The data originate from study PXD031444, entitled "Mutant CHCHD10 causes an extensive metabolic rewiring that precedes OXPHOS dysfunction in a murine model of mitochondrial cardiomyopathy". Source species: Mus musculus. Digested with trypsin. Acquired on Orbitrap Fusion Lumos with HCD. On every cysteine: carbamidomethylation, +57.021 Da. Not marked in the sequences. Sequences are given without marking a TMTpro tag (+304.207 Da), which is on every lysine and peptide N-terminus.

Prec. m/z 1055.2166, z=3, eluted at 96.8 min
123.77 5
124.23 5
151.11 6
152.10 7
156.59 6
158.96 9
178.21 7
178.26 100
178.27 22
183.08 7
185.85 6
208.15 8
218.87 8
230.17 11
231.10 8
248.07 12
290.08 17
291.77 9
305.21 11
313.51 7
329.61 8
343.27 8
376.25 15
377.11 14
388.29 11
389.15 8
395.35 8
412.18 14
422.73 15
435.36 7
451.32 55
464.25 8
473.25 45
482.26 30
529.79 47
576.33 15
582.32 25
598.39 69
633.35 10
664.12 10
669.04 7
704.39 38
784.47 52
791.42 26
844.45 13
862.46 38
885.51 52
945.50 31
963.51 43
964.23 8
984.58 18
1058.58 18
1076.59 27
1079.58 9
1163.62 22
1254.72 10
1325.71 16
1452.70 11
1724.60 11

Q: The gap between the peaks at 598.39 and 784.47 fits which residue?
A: The spacing of 186.08 matches tryptophan (W), whose residue mass is 186.08.

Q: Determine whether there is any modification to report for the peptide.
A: Modifications to report: none.

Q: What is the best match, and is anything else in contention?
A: AEAGASATLSCEVAQAQTEVTWFK
Assignment confidence: firm

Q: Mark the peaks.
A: 231.10 is internal TE, 248.07 is internal SC, 290.08 is internal CE, 305.21 is cleaved tag, 376.25 is b1, 377.11 is internal SCE, 389.15 is internal CEV, 451.32 is y1, 576.33 is b3, 598.39 is y2, 633.35 is b4, 704.39 is b5, 784.47 is y3, 791.42 is b6, 844.45 is b7-18, 862.46 is b7, 885.51 is y4, 945.50 is b8-18, 963.51 is b8, 984.58 is y5, 1058.58 is b9-18, 1076.59 is b9, 1163.62 is b10, 1325.71 is y8-17, 1452.70 is b12

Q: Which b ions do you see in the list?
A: b1, b3, b4, b5, b6, b7, b8, b9, b10 and b12.

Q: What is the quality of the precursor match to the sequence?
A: Error +4.0 ppm vs. calculated m/z 1055.2124.

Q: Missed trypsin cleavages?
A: Count: 0.